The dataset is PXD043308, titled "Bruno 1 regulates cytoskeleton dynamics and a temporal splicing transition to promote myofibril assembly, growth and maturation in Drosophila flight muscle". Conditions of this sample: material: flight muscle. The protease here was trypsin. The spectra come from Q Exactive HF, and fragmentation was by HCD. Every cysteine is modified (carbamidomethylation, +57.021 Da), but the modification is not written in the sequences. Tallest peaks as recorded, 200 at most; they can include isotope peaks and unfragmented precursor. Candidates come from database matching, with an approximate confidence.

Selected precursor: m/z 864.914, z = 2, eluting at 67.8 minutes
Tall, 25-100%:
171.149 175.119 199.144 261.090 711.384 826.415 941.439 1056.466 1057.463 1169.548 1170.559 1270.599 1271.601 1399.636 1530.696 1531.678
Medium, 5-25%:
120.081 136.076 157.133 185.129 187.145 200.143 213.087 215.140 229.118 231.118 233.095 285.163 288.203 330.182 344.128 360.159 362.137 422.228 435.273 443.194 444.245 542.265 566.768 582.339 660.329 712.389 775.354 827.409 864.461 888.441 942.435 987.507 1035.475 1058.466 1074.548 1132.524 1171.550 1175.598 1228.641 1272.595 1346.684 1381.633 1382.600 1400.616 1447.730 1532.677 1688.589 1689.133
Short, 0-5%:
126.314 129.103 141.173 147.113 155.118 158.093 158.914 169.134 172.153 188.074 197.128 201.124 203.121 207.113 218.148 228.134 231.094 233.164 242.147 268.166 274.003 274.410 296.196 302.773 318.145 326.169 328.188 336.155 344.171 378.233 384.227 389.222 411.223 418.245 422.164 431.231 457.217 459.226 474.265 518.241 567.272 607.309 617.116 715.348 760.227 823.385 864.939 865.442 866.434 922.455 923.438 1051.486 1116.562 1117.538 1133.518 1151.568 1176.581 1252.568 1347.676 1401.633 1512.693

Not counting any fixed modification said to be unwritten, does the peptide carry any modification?
No, none to report.

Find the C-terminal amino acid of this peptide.
R, that is, arginine.

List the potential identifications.
VVMETIDDDEFFLR, 0.99

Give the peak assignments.
175.119: y1 | 288.203: y2 | 435.273: y3 | 582.339: y4 | 711.384: y5 | 826.415: y6 | 941.439: y7 | 1056.466: y8 | 1169.548: y9 | 1270.599: y10 | 1399.636: y11 | 199.144: b2 | 330.182: b3 | 459.226: b4 | 158.093: y1-NH3 | 418.245: y3-NH3 | 1381.633: y11-H2O | 542.265: b5-H2O | 171.149: a2 | 431.231: a4 | 187.145: internal TI-CO | 197.128: internal TI-H2O | 201.124: internal ID-CO | 203.121: internal VM-CO | 215.140: internal TI | 229.118: internal ID | 231.118: internal VM | 233.095: internal ME-CO | 261.090: internal ME | 344.128: internal MET-H2O | 360.159: internal VME | 362.137: internal MET | 120.081: Imm-F | 172.153: a2 M+1 | 712.389: y5 M+1 | 942.435: y7 M+1 | 1057.463: y8 M+1 | 1058.466: y8 M+2 | 1170.559: y9 M+1 | 1271.601: y10 M+1 | 1272.595: y10 M+2